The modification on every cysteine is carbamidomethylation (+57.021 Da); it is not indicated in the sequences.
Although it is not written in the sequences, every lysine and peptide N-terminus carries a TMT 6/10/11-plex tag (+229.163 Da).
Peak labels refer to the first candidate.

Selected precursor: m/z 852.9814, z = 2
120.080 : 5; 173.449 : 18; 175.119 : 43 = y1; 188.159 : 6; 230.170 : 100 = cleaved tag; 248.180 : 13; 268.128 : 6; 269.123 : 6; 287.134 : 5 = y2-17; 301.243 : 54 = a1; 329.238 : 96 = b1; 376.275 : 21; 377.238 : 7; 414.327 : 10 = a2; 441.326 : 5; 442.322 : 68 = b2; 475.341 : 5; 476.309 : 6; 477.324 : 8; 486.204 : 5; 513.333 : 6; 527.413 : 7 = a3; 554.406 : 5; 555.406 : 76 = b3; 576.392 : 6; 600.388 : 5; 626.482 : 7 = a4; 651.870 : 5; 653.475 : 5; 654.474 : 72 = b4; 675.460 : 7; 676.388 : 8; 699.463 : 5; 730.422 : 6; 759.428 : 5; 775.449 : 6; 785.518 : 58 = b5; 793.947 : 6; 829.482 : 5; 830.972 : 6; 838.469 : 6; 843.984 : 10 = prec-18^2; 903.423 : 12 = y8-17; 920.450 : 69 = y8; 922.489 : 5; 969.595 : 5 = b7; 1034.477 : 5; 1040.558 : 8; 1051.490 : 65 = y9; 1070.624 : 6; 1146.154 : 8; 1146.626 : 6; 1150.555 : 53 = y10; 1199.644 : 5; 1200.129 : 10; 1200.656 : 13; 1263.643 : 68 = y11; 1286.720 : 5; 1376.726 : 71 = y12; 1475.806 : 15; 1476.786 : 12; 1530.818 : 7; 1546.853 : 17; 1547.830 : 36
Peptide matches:
- VILVMPSTMSLER: 0.99
Mods: only the fixed ones
Chemical formula: C72[13C]4H134N17[15N]O21S2
Calculated mass: 1703.9517 Da
Share of listed intensity explained: 73%
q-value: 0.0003
Order not shown by the fragments: P6-S7, T8-E12

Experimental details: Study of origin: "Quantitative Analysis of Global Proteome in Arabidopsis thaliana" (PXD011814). The sample originates from Arabidopsis thaliana. Sample conditions: material: seedling. The protein sample was treated with trypsin for digestion. MS2 spectra: HCD, acquired on Q Exactive.